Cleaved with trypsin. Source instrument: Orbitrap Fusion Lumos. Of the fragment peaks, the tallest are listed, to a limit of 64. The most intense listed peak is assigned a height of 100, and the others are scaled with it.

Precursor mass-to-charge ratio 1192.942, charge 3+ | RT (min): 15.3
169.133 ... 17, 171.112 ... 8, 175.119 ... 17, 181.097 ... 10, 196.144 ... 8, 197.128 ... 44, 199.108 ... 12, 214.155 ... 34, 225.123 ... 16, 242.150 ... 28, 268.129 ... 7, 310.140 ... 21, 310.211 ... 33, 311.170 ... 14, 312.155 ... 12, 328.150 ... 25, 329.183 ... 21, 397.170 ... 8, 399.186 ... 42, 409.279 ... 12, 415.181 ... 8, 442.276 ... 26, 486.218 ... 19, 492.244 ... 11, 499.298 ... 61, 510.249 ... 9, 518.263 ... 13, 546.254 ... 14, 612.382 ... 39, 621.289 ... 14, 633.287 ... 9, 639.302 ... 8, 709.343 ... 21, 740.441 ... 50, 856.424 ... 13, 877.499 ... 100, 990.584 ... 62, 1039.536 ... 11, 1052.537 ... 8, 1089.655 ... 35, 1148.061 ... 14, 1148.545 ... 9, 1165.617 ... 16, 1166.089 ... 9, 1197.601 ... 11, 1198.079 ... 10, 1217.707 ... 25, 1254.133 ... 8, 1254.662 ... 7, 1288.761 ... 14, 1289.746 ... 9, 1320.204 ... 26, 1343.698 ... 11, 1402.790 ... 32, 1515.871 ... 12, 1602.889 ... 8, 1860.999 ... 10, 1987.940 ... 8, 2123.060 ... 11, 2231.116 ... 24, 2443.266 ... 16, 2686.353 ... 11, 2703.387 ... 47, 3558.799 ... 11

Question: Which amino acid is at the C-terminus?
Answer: Residue: arginine (R).

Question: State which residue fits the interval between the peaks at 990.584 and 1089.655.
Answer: The two peaks differ by 99.071; this matches valine (V), residue mass 99.068.

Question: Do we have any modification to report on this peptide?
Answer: Yes, this peptide carries oxidation on M15.

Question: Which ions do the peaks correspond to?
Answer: 169.133 (internal PV-CO) | 171.112 (internal LG) | 175.119 (y1) | 181.097 (internal PT-H2O) | 197.128 (internal PV) | 199.108 (internal PT) | 214.155 (a2) | 225.123 (b2-NH3) | 242.150 (b2) | 310.140 (internal PTE-H2O) | 310.211 (internal PVL) | 311.170 (b3-H2O) | 312.155 (b3-NH3) | 328.150 (internal PTE) | 329.183 (b3) | 399.186 (internal PTEA) | 409.279 (internal PVLV) | 415.181 (internal SPTE) | 442.276 (y4) | 499.298 (y5) | 546.254 (internal PTEAF) | 612.382 (y6) | 639.302 (b6-NH3) | 740.441 (y7) | 856.424 (b8-H2O) | 877.499 (y8) | 990.584 (y9) | 1052.537 (b10-H2O) | 1089.655 (y10) | 1148.061 (y22(2+)) | 1165.617 (b11-H2O) | 1197.601 (y23(2+)) | 1217.707 (y11) | 1254.133 (y24(2+)) | 1402.790 (y13) | 1515.871 (y14) | 1860.999 (y18) | 2123.060 (y20) | 2231.116 (y22-CH4SO) | 2443.266 (y24-CH4SO) | 2686.353 (y26-NH3) | 2703.387 (y26)

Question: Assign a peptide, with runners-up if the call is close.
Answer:
#1 QLSPTEAFPVLVGDM[+15.9949]DNSGSLNAQVIHQLGPGLR	99%

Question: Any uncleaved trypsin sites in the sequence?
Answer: No, none.

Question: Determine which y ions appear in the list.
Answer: y1, y4, y5, y6, y7, y8, y9, y10, y11, y13, y14, y18, y20, y22, y23, y24 and y26.

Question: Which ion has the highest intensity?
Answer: Ion: y8. m/z: 877.499. Corresponds to the last 8 residues (HQLGPGLR), charge 1+.